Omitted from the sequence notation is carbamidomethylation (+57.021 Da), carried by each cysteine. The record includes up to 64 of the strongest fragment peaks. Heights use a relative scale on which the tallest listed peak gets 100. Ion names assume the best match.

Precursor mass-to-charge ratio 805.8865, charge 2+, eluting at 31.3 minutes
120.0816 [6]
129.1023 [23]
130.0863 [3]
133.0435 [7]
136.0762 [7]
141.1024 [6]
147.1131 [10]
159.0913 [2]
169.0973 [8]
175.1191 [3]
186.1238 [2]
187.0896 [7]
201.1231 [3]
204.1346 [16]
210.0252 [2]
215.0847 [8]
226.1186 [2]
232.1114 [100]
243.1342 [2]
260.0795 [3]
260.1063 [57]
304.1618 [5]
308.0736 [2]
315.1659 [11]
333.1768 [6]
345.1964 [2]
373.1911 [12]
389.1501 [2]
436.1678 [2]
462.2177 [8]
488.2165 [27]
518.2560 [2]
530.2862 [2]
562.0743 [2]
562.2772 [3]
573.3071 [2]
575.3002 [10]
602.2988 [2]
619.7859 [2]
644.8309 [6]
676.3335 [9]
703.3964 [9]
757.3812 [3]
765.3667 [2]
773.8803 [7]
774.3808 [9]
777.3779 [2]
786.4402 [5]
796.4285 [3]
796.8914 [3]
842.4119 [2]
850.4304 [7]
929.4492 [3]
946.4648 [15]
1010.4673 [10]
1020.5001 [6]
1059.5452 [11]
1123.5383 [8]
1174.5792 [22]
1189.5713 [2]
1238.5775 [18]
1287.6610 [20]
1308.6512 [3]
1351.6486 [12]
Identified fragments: 129.10 -> y1-18, 130.09 -> y1-17, 133.04 -> a1, 147.11 -> y1, 186.12 -> y2-18, 204.13 -> y2, 232.11 -> a2, 243.13 -> internal LE, 260.11 -> b2, 308.07 -> internal CM[Oxidation], 315.17 -> y3-18, 333.18 -> y3, 345.20 -> a3, 373.19 -> b3, 389.15 -> internal DIC, 436.17 -> internal CM[Oxidation]K, 462.22 -> y4, 488.22 -> b4, 562.28 -> y9^2, 575.30 -> y5, 619.79 -> y10^2, 676.33 -> y11^2, 703.40 -> y6, 773.88 -> parent-64^2, 774.38 -> parent-64^2 isotope, 786.44 -> y7-64, 796.89 -> parent-18^2, 850.43 -> y7, 946.46 -> y8-64, 1010.47 -> y8, 1059.55 -> y9-64, 1123.54 -> y9, 1174.58 -> y10-64, 1238.58 -> y10, 1287.66 -> y11-64, 1351.65 -> y11
Match: CVIDICM[Oxidation]KLEEGK
Conf.: near certain, 99%
Other contenders: none close
PTMs: oxidation on M7; Calculated mass: 1609.7514 Da; Error: +4.4 ppm; Species: Homo sapiens; Observed mass: 1609.758 Da

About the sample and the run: The sample comes from Homo sapiens. Digestion: trypsin. Fragment spectra were generated by HCD and measured on Q Exactive HF.